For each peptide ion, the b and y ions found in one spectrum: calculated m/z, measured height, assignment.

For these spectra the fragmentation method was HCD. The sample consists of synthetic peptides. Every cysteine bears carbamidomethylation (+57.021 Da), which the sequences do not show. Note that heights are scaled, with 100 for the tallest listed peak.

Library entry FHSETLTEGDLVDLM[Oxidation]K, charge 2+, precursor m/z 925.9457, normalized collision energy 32
1566.757  4 <y14>
1479.725  1 <y13>
1444.659  2 <b13>
1249.634  2 <y11>
1230.564  11 <b11>
1136.550  8 <y10>
1117.480  3 <b10>
1035.503  2 <y9>
906.460  17 <y8>
849.439  3 <y7>
816.389  8 <b7>
779.375  1 <b14 2+>
734.412  4 <y6>
715.341  8 <b6>
615.786  3 <b11 2+>
559.243  2 <b10 2+>
522.259  23 <y4>
518.255  9 <y9 2+>
473.219  1 <b8 2+>
407.232  17 <y3>
372.167  18 <b3>
294.148  17 <y2>
285.135  100 <b2>
147.113  24 <y1>

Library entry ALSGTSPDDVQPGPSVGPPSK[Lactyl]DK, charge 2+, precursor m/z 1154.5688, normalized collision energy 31
1878.908  2 <y18>
1791.876  2 <y17>
1565.744  2 <b17>
1508.723  4 <b16>
1365.701  2 <y13>
1237.642  100 <y12>
1140.589  10 <y11>
1083.568  6 <y10>
1071.495  28 <b11>
943.437  13 <b10>
939.958  2 <y18 2+>
899.483  3 <y8>
896.442  3 <y17 2+>
844.368  12 <b9>
800.415  44 <y7>
743.393  20 <y6>
729.341  3 <b8>
683.354  1 <y13 2+>
646.341  5 <y5>
549.288  4 <y4>
517.262  2 <b6>
462.256  3 <y3>
329.182  1 <b4>
272.160  2 <b3>
262.140  9 <y2>
185.128  4 <b2>
147.113  8 <y1>

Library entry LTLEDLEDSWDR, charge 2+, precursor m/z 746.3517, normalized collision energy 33
1277.564  35 <y10>
1164.480  64 <y9>
1035.438  72 <y8>
920.411  29 <y7>
807.327  42 <y6>
678.284  23 <y5>
563.257  24 <y4>
215.139  76 <b2>
175.119  100 <y1>

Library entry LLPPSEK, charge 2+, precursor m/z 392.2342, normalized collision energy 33
670.377  1 <y6>
557.293  100 <y5>
460.240  65 <y4>
363.187  15 <y3>
279.150  32 <y5 2+>
276.155  8 <y2>
230.624  3 <y4 2+>
227.175  10 <b2>
147.113  8 <y1>

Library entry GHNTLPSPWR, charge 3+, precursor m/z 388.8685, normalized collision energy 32
707.347  1 <b7>
642.336  100 <y5>
620.315  1 <b6>
545.283  33 <y4>
523.262  39 <b5>
458.251  56 <y3>
410.178  70 <b4>
402.704  4 <b8 2+>
378.214  1 <y6 2+>
361.198  11 <y2>
321.672  9 <y5 2+>
309.131  19 <b3>
262.135  2 <b5 2+>
229.629  14 <y3 2+>
195.088  49 <b2>
175.119  49 <y1>

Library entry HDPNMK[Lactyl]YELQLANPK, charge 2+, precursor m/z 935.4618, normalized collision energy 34
1732.857  2 <y14>
1626.758  7 <b13>
1617.830  27 <y13>
1520.778  2 <y12>
1512.715  4 <b12>
1441.678  6 <b11>
1406.735  5 <y11>
1328.594  11 <b10>
1275.694  9 <y10>
1200.535  12 <b9>
1087.451  16 <b8>
1075.578  17 <y9>
958.409  9 <b7>
912.515  9 <y8>
809.419  5 <y13 2+>
795.345  14 <b6>
783.472  8 <y7>
670.388  4 <y6>
600.771  2 <b9 2+>
595.229  7 <b5>
544.229  4 <b8 2+>
542.330  8 <y5>
464.189  3 <b4>
429.246  11 <y4>
358.208  17 <y3>
253.093  100 <b2>
244.166  46 <y2>
147.113  13 <y1>

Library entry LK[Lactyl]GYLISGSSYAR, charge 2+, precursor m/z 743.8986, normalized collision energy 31
1373.706  1 <y12>
1173.590  100 <y11>
1116.568  17 <y10>
953.505  43 <y9>
904.514  1 <b8>
847.492  1 <b7>
840.421  62 <y8>
760.460  1 <b6>
727.337  76 <y7>
687.357  3 <y12 2+>
647.376  8 <b5>
640.305  20 <y6>
621.324  2 <b11 2+>
587.299  1 <y11 2+>
583.283  6 <y5>
534.292  22 <b4>
496.251  6 <y4>
409.219  1 <y3>
371.229  42 <b3>
314.207  58 <b2>
246.156  3 <y2>
175.119  19 <y1>

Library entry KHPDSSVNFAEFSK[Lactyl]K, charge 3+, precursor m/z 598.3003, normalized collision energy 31
1083.522  1 <b10>
1042.520  12 <y8>
1012.485  2 <b9>
928.477  37 <y7>
865.416  33 <b8>
781.409  71 <y6>
764.370  1 <y13 2+>
751.373  19 <b7>
710.372  81 <y5>
680.320  4 <b12 2+>
658.330  1 <y11 2+>
652.305  23 <b6>
581.329  100 <y4>
571.298  4 <y9 2+>
565.273  3 <b5>
506.746  9 <b9 2+>
478.241  5 <b4>
464.742  20 <y7 2+>
434.261  50 <y3>
433.212  17 <b8 2+>
391.208  3 <y6 2+>
376.190  3 <b7 2+>
363.214  1 <b3>
347.229  28 <y2>
326.656  11 <b6 2+>
291.168  5 <y4 2+>
283.140  1 <b5 2+>
266.161  31 <b2>
217.634  1 <y3 2+>
147.113  35 <y1>

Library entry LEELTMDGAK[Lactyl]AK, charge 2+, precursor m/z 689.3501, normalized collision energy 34
1135.566  8 <y10>
893.440  24 <y8>
792.392  9 <y7>
661.352  23 <y6>
546.325  24 <y5>
418.266  19 <y3>
372.177  37 <b3>
243.134  71 <b2>
218.150  11 <y2>
147.113  100 <y1>

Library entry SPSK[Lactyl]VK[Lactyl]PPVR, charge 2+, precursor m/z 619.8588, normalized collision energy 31
1151.678  3 <y9>
1054.625  49 <y8>
967.594  22 <y7>
771.425  10 <b6>
767.477  67 <y6>
668.409  72 <y5>
576.343  33 <y9 2+>
571.309  15 <b5>
527.816  5 <y8 2+>
484.300  17 <y7 2+>
472.240  24 <b4>
468.293  100 <y4>
386.216  2 <b6 2+>
384.242  2 <y6 2+>
371.240  9 <y3>
334.708  1 <y5 2+>
272.124  10 <b3>
185.092  35 <b2>
175.119  38 <y1>

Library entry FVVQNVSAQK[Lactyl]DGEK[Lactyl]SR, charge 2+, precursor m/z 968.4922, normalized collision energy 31
1689.840  4 <y14>
1590.772  6 <y13>
1474.717  1 <b13>
1462.713  31 <y12>
1348.670  27 <y11>
1249.602  100 <y10>
1173.626  1 <b10>
1162.570  35 <y9>
1091.533  30 <y8>
973.510  1 <b9>
963.474  32 <y7>
845.452  3 <b8>
795.890  2 <y13 2+>
774.414  2 <b7>
763.358  31 <y6>
731.860  1 <y12 2+>
687.382  10 <b6>
674.839  1 <y11 2+>
648.331  34 <y5>
625.305  1 <y10 2+>
591.310  3 <y4>
588.314  16 <b5>
581.789  2 <y9 2+>
546.270  1 <y8 2+>
474.271  9 <b4>
462.267  22 <y3>
346.213  13 <b3>
262.151  13 <y2>
247.144  75 <b2>
175.119  11 <y1>

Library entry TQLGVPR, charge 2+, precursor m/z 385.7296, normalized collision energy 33
669.404  4 <y6>
541.346  100 <y5>
428.262  69 <y4>
371.240  5 <y3>
343.198  1 <b3>
272.172  31 <y2>
271.176  4 <y5 2+>
230.114  38 <b2>
175.119  35 <y1>

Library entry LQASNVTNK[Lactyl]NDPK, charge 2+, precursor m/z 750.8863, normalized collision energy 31
1387.681  1 <y12>
1354.660  1 <b12>
1259.623  51 <y11>
1257.607  2 <b11>
1188.585  27 <y10>
1101.553  11 <y9>
1028.537  1 <b9>
987.511  14 <y8>
888.442  58 <y7>
828.421  1 <b8>
787.394  20 <y6>
714.378  58 <b7>
694.344  1 <y12 2+>
673.352  10 <y5>
630.315  7 <y11 2+>
613.330  12 <b6>
594.796  1 <y10 2+>
551.280  4 <y9 2+>
514.262  10 <b5>
473.235  10 <y4>
400.219  4 <b4>
359.193  5 <y3>
313.187  30 <b3>
244.166  83 <y2>
242.150  100 <b2>
147.113  7 <y1>

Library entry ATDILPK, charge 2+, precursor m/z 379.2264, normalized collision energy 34
686.408  3 <y6>
585.361  9 <y5>
470.334  5 <y4>
401.203  9 <b4>
357.250  15 <y3>
288.119  3 <b3>
244.166  100 <y2>
173.092  12 <b2>
147.113  41 <y1>